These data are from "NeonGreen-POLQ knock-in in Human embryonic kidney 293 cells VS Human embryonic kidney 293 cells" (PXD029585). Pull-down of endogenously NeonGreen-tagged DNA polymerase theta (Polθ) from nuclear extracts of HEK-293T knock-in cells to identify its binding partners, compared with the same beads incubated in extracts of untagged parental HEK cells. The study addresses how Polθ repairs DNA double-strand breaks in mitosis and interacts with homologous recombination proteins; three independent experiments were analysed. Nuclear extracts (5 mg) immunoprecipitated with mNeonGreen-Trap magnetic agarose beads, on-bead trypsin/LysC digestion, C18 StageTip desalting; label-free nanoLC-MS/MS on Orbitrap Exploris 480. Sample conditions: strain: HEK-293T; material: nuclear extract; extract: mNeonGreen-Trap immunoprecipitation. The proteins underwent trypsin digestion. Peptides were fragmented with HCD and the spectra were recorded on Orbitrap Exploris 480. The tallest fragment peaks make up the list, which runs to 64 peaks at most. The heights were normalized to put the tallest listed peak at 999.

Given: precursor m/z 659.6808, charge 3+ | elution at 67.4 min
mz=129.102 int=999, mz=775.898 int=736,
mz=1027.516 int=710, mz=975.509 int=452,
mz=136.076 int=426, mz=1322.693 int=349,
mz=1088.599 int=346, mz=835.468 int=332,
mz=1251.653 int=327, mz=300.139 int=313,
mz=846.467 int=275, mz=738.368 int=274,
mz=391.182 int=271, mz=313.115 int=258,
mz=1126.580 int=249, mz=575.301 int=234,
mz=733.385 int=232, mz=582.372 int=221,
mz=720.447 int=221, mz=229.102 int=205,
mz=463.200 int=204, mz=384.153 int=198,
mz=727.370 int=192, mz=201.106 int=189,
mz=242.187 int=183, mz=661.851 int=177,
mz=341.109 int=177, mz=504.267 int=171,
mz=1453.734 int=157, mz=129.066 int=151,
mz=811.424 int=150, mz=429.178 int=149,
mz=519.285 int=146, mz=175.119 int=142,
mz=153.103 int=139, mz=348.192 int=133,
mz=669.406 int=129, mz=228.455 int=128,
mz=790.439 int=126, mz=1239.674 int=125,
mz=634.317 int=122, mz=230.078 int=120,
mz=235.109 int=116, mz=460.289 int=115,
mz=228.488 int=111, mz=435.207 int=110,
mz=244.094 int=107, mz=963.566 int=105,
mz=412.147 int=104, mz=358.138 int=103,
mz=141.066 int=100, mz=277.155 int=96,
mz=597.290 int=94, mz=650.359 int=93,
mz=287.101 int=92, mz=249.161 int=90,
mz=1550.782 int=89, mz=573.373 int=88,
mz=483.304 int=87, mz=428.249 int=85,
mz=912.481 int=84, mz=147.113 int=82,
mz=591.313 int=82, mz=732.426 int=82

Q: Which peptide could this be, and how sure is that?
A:
1. VRLNVSQDDVLYALKDE, 99%

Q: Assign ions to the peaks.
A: 136.076 is imm Y | 348.192 is int LYA | 391.182 is y(3) | 428.249 is int ALKD | 483.304 is b(4) | 504.267 is y(4) | 575.301 is y(5) | 582.372 is b(5) | 669.406 is b(6) | 738.368 is y(6) | 1027.516 is b(9) | 1126.580 is b(10) | 1239.674 is b(11)

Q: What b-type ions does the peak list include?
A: b4, b5, b6, b9, b10 and b11.

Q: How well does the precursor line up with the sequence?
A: The calculated value is m/z 659.6811, and the resulting error is -0.5 ppm.